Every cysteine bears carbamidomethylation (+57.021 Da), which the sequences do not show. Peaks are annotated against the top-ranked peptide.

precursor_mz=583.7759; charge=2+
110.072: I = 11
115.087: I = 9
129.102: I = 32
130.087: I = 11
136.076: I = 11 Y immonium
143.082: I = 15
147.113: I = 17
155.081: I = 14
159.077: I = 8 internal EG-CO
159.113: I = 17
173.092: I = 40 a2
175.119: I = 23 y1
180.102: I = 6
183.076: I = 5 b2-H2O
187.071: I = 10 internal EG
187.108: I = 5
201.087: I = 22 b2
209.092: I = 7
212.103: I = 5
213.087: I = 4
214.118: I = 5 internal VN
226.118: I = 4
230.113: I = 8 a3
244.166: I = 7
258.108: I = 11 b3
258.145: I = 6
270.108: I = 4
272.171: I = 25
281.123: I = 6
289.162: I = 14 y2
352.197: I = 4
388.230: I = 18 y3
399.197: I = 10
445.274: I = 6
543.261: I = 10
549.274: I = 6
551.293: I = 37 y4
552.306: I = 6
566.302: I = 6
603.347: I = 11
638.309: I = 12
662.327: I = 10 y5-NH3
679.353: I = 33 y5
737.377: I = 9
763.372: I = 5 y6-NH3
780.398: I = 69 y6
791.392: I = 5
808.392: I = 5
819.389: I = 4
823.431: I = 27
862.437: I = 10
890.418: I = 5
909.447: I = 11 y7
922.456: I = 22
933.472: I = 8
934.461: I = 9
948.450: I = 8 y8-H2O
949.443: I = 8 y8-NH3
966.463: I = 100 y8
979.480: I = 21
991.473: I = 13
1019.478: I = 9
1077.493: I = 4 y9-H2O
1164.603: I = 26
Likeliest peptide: AEGETQYVNR
Chance of being right: 0.99
Monoisotopic mass: 1165.5364 Da; Matched intensity: 51%; Bonds covered: 8 of 9; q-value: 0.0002; Protein match: TEP1-F (LOC726883, A0A7M7L3Z3); Location: 876-885; Precursor neutral mass: 1165.537 Da; Order not shown by the fragments: A1-E2

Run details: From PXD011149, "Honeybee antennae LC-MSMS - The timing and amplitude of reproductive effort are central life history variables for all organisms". The origin of the sample is Apis mellifera. The enzyme used for digestion was trypsin. MS/MS acquired on Q Exactive.